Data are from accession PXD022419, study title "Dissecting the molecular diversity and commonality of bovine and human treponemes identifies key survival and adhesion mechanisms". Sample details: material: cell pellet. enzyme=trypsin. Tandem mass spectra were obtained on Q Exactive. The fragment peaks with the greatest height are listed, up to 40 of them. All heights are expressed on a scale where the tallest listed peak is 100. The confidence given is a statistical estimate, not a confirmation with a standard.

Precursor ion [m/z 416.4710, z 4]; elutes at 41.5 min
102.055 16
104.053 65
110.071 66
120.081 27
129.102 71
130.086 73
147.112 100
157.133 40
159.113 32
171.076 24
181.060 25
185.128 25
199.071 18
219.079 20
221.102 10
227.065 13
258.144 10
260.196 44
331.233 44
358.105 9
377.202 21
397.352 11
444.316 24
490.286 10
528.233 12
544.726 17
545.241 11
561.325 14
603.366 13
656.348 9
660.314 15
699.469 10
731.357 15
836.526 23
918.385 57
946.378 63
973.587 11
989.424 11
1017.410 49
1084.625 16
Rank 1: EDMSVQHHAAILALK (confident, 99%)
Formula: C72H119N21O22S; Mass error: -0.6 ppm; Bonds covered: 7 of 14; Protein match: Selenium-dependent molybdenum hydroxylase 1 (HMPREF9195_00863, A0AA87NTT9); Location: 411-425; Residues whose order the peaks leave open: E1-Q6, A9-I11
Assigned peaks: y1 (147.112) | y1-17 (130.086) | y1-18 (129.102) | imm(H) (110.071) | imm(M) (104.053) | b8-18 (946.378) | b9-18 (1017.410) | y2 (260.196) | y3 (331.233) | internal AI-28 (157.133) | internal AI (185.128) | y4 (444.316) | y8 (836.526) | internal MS (219.079) | b10-18(2+) (544.726) | y10-17 (1084.625) | a1 (102.055) | b2-18 (227.065) | y9 (973.587) | y7 (699.469) | b3-18 (358.105)